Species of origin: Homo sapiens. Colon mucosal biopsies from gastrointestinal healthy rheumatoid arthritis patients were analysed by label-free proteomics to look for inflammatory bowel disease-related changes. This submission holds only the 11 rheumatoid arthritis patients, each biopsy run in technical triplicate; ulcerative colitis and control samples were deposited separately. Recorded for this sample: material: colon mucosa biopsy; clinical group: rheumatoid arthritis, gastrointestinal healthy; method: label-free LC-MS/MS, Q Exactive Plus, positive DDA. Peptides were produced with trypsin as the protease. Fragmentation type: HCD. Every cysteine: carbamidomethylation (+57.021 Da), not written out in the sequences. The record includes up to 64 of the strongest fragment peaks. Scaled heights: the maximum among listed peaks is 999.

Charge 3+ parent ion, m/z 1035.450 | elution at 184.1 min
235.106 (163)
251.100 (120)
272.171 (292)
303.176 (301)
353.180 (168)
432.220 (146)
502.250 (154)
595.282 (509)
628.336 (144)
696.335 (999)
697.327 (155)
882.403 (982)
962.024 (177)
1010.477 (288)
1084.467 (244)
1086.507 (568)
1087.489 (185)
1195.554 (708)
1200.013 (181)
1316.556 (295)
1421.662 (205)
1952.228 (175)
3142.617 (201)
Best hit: VDWDDRWIN[+0.9840]DVEDSYGQQWTYEQR
Confidence: 85%
Runners-up: anything else (15%)
PTMs: deamidation on N9 | Elemental formula: C137H186N36O48 | Monoisotopic mass: 3103.3220 Da | Intensity explained: 65% | Cleavages seen: 9 of 23 | Taxon: Homo sapiens | Order not shown by the fragments: V1-I8, N9-D10, V11-Y15, G16-Q17, Q23-R24
Peak annotations: 303.176: y2, 432.220: y3, 595.282: y4, 696.335: y5, 882.403: y6, 1010.477: y7, 1086.507: b8, 1195.554: y9, 1316.556: b10